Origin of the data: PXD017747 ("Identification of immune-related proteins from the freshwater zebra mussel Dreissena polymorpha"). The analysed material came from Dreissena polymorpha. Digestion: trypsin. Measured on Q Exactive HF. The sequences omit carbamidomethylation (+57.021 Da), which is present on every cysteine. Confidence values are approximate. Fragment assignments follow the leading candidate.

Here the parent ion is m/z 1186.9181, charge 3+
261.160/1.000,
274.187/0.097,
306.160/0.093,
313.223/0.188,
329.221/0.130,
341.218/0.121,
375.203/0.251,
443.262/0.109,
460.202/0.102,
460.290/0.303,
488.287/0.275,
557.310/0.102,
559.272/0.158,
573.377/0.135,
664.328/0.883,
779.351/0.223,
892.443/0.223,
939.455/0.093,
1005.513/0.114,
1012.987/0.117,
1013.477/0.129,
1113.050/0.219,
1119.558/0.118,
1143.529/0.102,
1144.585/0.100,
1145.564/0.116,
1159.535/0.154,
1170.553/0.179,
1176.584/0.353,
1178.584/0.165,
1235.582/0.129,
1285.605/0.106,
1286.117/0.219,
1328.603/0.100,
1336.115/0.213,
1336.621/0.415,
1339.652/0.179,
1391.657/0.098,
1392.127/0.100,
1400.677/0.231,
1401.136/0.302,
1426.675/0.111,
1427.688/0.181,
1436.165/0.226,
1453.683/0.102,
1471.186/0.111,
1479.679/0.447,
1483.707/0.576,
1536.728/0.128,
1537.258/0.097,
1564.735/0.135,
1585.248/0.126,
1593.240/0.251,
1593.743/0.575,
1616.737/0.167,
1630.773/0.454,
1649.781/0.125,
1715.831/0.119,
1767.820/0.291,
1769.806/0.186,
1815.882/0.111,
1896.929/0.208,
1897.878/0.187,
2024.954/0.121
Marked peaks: 306.160 (y(2)); 664.328 (y(5)); 779.351 (y(6)); 892.443 (y(7)); 1005.513 (y(8)); 1119.558 (y(9)); 1176.584 (y(10)); 1339.652 (y(11)); 1426.675 (y(12)); 1483.707 (y(13)); 1630.773 (y(14)); 1767.820 (y(15)); 2024.954 (y(17)); 1012.987 (y(17)++); 1113.050 (y(19)++); 1170.553 (y(20)++); 1285.605 (y(22)++); 1336.115 (y(23)++); 1436.165 (y(25)++); 1479.679 (y(26)++); 1564.735 (y(28)++); 1593.240 (y(29)++); 1649.781 (y(30)++); 261.160 (b(2)); 488.287 (b(5)); 1391.657 (y(24)-H2O++); 1392.127 (y(24)-NH3++); 1471.186 (y(26)-NH3++); 460.290 (a(5)); 341.218 (int. NII); 375.203 (int. FLGG); 1286.117 (y(22)++ M+1); 1336.621 (y(23)++ M+1); 1427.688 (y(12) M+1); 1593.743 (y(29)++ M+1)
Call: IFLGGLSAETTEDSIKEHFGSYGNIIDCVVMR
Assignment confidence: almost certain
Formula: C156H244N40O51S2
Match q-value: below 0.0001
Source protein: RRM domain-containing protein (DPMN_017848, A0A9D4S7U8)
Protein positions: 74-105